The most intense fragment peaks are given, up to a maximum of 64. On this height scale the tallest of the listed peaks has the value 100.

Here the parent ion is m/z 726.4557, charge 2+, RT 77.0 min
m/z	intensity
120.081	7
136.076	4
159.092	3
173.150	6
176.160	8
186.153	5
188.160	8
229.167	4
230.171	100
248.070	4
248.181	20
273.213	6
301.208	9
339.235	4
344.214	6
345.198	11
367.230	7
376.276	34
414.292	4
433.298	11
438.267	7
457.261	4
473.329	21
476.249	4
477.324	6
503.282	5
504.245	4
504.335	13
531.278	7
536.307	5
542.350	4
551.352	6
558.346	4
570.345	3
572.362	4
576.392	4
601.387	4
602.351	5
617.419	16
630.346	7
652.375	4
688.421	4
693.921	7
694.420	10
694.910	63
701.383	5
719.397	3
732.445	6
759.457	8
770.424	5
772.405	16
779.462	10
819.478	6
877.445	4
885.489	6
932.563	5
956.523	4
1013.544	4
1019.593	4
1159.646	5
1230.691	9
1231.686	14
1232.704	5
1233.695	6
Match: [TMT6plex]-HALLDVTPK[TMT6plex] (very likely, 90%)
Modifications: a TMT 6/10/11-plex tag on the N-terminus and a TMT 6/10/11-plex tag on K9
Monoisotopic mass: 1450.8913 Da
Backbone bonds with an ion: 6 of 8
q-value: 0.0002
Protein match: Tight junction protein 2 (Tjp2, Q9Z0U1)
Organism: Mus musculus
Measured neutral mass: 1450.897 Da
Stretches of unproven order: L4-D5, V6-T7
Identified fragments: [(230.17, "cleaved tag"), (339.24, "a1"), (367.23, "b1"), (376.28, "y1"), (438.27, "b2"), (473.33, "y2"), (551.35, "b3"), (779.46, "b5")]
Likely interfering peptide: [TMT6plex]-ALSAM[Oxidation]DLQK[TMT6plex], 2+, precursor 725.92. Ions: b2 414.29, y2 504.34, b4 572.36, y3 617.42, b5 719.40, y4 732.45

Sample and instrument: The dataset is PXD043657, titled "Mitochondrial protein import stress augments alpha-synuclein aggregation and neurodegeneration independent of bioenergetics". Origin (species): Mus musculus. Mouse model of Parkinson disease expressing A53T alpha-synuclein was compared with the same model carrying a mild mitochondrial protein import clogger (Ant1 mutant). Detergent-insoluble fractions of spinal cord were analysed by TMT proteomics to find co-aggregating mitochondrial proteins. The digesting enzyme was trypsin. Instrument | Orbitrap Fusion Lumos.